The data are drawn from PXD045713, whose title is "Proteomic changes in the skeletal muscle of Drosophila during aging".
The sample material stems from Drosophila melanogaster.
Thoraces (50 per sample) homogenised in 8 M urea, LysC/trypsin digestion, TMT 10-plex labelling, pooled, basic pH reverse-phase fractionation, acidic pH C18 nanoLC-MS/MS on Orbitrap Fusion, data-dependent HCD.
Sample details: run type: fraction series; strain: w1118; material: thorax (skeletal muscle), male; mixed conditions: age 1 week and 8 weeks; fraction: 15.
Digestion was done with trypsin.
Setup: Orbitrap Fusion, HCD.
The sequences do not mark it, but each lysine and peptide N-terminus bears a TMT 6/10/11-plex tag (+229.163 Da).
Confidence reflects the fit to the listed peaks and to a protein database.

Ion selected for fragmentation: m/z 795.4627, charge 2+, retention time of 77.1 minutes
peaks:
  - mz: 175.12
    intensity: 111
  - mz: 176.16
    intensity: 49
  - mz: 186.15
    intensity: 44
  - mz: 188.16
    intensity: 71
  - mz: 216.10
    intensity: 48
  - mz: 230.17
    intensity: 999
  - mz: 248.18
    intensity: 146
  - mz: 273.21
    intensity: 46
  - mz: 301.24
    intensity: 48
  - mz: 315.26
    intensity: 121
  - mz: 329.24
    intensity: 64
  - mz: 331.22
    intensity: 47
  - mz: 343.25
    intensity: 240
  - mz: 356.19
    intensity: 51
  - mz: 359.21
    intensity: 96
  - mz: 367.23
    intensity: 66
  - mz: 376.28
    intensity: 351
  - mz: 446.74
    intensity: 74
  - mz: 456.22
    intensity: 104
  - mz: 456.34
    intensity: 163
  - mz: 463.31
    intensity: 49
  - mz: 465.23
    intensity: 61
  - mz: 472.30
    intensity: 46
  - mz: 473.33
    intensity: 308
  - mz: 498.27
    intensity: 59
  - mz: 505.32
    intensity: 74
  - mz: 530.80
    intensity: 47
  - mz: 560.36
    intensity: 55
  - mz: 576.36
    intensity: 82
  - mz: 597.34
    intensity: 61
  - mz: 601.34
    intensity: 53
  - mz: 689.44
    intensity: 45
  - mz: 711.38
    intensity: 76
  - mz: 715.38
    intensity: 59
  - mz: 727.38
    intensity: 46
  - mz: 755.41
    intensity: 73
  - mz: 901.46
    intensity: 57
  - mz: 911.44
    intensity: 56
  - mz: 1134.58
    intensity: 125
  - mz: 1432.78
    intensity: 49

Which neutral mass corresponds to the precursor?
Computed: 1588.911 Da. Method: (m/z − 1.00728) × 2.

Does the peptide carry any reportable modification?
No, nothing to report.

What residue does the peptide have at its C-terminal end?
That is lysine (K).

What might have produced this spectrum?
ILPNTMMSPK
ID confidence: near certain

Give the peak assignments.
230.17 cleaved tag
315.26 a1
343.25 b1
376.28 y1
456.34 b2
473.33 y2
560.36 y3
1134.58 y8

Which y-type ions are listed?
y1, y2, y3 and y8.